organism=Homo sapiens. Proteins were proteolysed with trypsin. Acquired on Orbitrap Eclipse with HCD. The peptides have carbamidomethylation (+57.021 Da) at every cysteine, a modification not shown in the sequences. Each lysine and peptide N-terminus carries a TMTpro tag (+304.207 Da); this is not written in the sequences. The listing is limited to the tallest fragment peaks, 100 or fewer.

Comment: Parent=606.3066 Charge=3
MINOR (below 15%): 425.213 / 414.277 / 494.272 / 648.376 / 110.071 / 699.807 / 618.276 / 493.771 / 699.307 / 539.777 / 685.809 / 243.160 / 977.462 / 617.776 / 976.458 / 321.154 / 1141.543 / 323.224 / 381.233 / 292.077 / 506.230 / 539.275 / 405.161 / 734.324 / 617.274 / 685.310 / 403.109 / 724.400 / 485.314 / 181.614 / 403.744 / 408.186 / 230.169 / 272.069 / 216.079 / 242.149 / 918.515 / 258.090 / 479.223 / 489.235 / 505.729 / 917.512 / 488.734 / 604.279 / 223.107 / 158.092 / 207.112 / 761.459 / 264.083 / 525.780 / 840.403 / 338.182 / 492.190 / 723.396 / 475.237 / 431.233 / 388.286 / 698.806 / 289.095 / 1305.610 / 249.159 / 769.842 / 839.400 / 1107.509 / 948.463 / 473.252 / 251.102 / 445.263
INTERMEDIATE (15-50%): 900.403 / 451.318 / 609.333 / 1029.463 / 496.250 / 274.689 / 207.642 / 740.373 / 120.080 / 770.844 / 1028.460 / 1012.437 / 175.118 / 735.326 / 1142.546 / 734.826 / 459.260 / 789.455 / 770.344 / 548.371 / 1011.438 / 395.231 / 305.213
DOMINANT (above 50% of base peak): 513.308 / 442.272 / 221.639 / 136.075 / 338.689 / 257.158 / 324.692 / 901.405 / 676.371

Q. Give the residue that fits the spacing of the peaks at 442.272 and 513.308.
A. A difference of 71.036 is observed; it matches alanine (A), residue mass 71.037.

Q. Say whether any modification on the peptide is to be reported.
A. None to report.

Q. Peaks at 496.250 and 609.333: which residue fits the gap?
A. Delta = 113.083; match: leucine or isoleucine (L/I) (residue mass 113.084).

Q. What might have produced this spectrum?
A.
#1 HAYLQCMLASYR (99%)

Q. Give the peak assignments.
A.
* 110.071 = H immonium
* 136.075 = Y immonium
* 158.092 = y(1)-NH3
* 175.118 = y(1)
* 221.639 = b(1)++
* 223.107 = int SY-CO
* 242.149 = int LQ
* 251.102 = int SY
* 257.158 = b(2)++
* 264.083 = int CM-CO
* 289.095 = int QC
* 292.077 = int CM
* 305.213 = cleaved tag
* 321.154 = y(2)-NH3
* 338.182 = y(2)
* 338.689 = b(3)++
* 395.231 = b(4)++
* 405.161 = int CML
* 408.186 = y(3)-NH3
* 414.277 = a(1)
* 425.213 = y(3)
* 442.272 = b(1)
* 459.260 = b(5)++
* 479.223 = y(4)-NH3
* 485.314 = a(2)
* 496.250 = y(4)
* 505.729 = y(8)-H2O++
* 513.308 = b(2)
* 539.275 = b(6)++
* 609.333 = y(5)
* 648.376 = a(3)
* 676.371 = b(3)
* 740.373 = y(6)
* 761.459 = a(4)
* 789.455 = b(4)
* 900.403 = y(7)
* 917.512 = b(5)
* 918.515 = b(5) M+1
* 1011.438 = y(8)-NH3
* 1028.460 = y(8)
* 1141.543 = y(9)

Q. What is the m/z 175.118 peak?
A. The ion observed at m/z 175.118 is y(1). It represents the last residue (R), charge 1+.

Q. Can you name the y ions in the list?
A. y1, y2, y3, y4, y5, y6, y7, y8 and y9.

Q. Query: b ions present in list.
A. b1, b2, b3, b4, b5 and b6.